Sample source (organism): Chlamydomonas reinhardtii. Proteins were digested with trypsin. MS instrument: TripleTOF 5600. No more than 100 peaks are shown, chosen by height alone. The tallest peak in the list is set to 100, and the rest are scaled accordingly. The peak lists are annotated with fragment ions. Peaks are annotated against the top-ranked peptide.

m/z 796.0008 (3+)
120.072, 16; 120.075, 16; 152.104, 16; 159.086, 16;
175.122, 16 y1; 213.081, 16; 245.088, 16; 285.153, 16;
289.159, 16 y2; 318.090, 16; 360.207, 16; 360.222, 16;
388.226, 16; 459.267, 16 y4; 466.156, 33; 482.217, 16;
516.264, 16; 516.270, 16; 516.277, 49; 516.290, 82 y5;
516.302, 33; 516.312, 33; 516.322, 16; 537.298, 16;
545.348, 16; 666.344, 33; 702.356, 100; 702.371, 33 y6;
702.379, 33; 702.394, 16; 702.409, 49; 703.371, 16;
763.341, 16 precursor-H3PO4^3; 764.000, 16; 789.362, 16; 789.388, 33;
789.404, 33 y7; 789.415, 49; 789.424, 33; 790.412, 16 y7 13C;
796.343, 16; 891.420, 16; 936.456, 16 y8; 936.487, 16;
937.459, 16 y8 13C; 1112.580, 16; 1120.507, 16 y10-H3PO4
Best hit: LT(+79.97)GKHETSSM(+15.99)S(+79.97)DFSWGVANR (25%) / LTGKHETS(+79.97)SM(+15.99)S(+79.97)DFSWGVANR (15%) / LTGKHET(+79.97)SSM(+15.99)S(+79.97)DFSWGVANR (15%) / LTGKHETSS(+79.97)M(+15.99)S(+79.97)DFSWGVANR (10%)